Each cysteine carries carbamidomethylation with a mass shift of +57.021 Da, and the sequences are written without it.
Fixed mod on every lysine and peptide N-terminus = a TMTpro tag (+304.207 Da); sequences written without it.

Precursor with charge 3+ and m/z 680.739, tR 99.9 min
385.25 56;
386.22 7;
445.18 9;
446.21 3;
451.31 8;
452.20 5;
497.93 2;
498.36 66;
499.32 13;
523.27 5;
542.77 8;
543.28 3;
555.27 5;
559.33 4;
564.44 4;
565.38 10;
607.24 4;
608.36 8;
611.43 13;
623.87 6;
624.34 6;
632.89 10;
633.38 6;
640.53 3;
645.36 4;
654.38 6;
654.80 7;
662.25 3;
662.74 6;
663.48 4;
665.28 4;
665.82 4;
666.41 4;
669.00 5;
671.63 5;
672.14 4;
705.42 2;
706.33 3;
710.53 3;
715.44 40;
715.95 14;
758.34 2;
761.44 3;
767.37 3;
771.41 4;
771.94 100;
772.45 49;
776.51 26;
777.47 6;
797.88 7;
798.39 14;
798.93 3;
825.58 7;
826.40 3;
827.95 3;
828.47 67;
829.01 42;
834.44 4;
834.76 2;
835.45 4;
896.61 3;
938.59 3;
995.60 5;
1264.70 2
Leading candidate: IDATAPATGLDVLLPLR
Estimated confidence: secure
PTMs: only the fixed ones; Share of listed intensity explained: 61%; Bonds covered: 9 of 16; Organism: Streptomyces formicae; Precursor neutral mass: 2039.195 Da; Stretches of unproven order: I1-T4, P6-T8, P15-R17
Annotated peaks: 385.25 -> y_3; 498.36 -> y_4; 611.43 -> y_5; 710.53 -> y_6; 825.58 -> y_7; 938.59 -> y_8; 995.60 -> y_9; 1264.70 -> y_12; 632.89 -> y_12(2+); 705.42 -> b_4; 776.51 -> b_5; 523.27 -> b_8(2+); 608.36 -> b_10(2+); 715.44 -> b_12(2+); 771.94 -> b_13(2+); 828.47 -> b_14(2+); 542.77 -> b_9-H2O(2+); 386.22 -> y_3+i; 499.32 -> y_4+i; 777.47 -> b_5+i; 826.40 -> y_7+i

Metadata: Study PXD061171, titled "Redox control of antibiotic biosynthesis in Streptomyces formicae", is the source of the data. Organism of origin: Streptomyces formicae. Sample conditions: material: whole-cell biomass; medium: SFM agar; time: 5 days growth. The protease here was trypsin. Peptides were fragmented with CID and the spectra were recorded on Orbitrap Eclipse. Expect fragment mass errors of up to 0.5 m/z.